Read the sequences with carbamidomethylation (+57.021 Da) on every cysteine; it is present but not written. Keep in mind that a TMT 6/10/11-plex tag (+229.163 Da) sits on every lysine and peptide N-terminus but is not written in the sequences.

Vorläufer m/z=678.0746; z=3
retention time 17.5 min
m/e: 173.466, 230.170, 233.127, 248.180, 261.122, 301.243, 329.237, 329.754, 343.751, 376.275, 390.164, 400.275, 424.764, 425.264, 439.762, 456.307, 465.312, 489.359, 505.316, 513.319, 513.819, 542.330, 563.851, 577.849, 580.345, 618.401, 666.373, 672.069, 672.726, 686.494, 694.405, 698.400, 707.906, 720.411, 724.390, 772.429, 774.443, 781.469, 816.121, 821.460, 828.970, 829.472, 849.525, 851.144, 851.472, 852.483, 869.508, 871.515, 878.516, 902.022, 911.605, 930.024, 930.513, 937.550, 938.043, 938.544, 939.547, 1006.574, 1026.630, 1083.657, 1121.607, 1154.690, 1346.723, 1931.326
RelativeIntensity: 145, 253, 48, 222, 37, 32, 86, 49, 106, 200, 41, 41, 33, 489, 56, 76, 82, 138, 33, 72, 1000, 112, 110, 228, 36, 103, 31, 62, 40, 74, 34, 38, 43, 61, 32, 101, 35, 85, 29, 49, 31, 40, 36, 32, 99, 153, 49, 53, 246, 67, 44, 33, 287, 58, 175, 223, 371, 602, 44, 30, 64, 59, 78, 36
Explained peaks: y1 376.275, y2 489.359, y3 618.401, y4 781.469, y5 878.516, y5++ 439.762, y7 1006.574, y8 1121.607, y10 1346.723, y11++ 852.483, b1 329.237, b2 686.494, b2++ 343.751, b4 911.605, b4++ 456.307, b5 1026.630, b5++ 513.819, b6 1083.657, b6++ 542.330, b7 1154.690, b7++ 577.849, b9++ 707.906, b10++ 772.429, b11++ 828.970, a1 301.243, p-H2O+++ 672.069, int PY-CO 233.127, int PY 261.122, int PYE 390.164, int KPQN[Deamidated] 698.400, cleaved tag 230.170, b11++ M+1 829.472
Peptide call: VKPQN[Deamidated]GAPYEIK - secure, 99%
Modified residues: deamidation on N5
Chemical formula: C85[13C]12H157N18[15N]3O25
Explained intensity: 58%
Backbone bonds with an ion: 10 of 11

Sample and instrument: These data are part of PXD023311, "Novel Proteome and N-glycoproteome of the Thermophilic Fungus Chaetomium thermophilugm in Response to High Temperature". Species: Thermochaetoides thermophila. Sample details: strain: CGMCC 3.17990; material: mycelium; medium: CCM medium; time: 3 days growth; temperature: 30, 50 and 55 °C mixed in one TMT set; fraction: 17. The proteins had been digested by trypsin. The peptide ions were fragmented by HCD; the mass spectrometer was Q Exactive Plus.